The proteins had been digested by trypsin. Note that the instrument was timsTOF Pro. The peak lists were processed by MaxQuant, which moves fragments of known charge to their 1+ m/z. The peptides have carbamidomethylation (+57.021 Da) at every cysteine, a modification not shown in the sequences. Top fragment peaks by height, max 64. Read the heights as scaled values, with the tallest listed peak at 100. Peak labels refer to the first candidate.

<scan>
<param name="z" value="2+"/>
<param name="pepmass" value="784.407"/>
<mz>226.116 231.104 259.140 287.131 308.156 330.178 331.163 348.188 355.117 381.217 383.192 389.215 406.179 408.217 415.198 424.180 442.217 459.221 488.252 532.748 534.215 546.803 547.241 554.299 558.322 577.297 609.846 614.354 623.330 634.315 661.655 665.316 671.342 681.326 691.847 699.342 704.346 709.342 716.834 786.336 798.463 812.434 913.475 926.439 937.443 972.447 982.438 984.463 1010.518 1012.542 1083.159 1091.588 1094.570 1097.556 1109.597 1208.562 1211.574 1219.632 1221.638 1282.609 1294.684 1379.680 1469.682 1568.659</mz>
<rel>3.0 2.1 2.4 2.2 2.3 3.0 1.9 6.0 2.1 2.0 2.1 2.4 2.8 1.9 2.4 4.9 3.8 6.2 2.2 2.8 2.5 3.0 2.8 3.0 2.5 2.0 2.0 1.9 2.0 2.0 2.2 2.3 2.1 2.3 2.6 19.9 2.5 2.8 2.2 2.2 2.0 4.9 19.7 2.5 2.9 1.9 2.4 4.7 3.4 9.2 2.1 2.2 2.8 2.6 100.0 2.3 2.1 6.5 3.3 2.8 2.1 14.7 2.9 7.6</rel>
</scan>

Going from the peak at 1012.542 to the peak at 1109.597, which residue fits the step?
A difference of 97.055 is observed; it matches proline (P), residue mass 97.053.

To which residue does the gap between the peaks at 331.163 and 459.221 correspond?
Difference 128.058, in line with glutamine (Q) (residue mass 128.059).

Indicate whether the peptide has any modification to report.
No, nothing to report.

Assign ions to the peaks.
389.215 -> y3 +VDR, 699.342 -> y5 +FY, 812.434 -> y6 +L, 913.475 -> y7 +T, 1012.542 -> y8 +V, 1109.597 -> y9 +P, 1294.684 -> y11 +GQ, 331.163 -> b4, 459.221 -> b5 +Q, 681.326 -> y5-H2O, 1091.588 -> y9-H2O, 1219.632 -> y10-H2O

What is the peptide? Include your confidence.
TATGQPVTLFYVDR 0.99

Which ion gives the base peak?
You are looking at y9 at m/z 1109.597, which corresponds to the last 9 residues (PVTLFYVDR), charge 1+.

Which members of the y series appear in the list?
y3, y5, y6, y7, y8, y9 and y11.

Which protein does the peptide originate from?
Hyaluronidase PH-20 (Spam1, P48794), residues 82 to 95.